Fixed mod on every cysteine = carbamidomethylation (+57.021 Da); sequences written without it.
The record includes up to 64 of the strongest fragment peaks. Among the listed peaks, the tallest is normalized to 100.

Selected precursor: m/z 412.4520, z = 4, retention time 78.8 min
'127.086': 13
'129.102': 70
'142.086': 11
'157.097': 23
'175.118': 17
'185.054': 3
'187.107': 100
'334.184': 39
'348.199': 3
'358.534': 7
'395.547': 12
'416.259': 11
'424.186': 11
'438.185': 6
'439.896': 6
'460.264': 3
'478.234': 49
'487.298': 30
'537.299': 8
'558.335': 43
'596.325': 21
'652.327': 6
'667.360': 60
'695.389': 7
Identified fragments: y1 175.118; y3 416.259; y4 487.298; y5 558.335; y6 695.389; y6²⁺ 348.199; y9²⁺ 537.299; y9³⁺ 358.534; y11³⁺ 439.896; y12³⁺ 478.234; y8-NH3²⁺ 460.264; a2 187.107
Proposed peptide: DVDDEHQLHAALQR
Certainty: very strong, 99%
Calculated monoisotopic mass: 1645.7808 Da
Backbone bonds with an ion: 8 of 13
Source protein: Sensory box protein (PP_2258, Q88KN2)
Position in protein: 217-230
Neutral mass: 1645.779 Da
Order not shown by the fragments: D1-V2, D4-E5, H6-L8, L12-Q13

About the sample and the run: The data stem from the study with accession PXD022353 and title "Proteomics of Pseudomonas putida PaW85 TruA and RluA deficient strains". Sample species: Pseudomonas putida KT2440. Conditions of this sample: strain: PaW85 (KT2440 isogenic); material: whole cells; genotype: rluA deletion; medium: M9 glucose + casamino acids; time: mid-log phase. The protein sample was treated with trypsin for digestion. Measured on LTQ Orbitrap XL.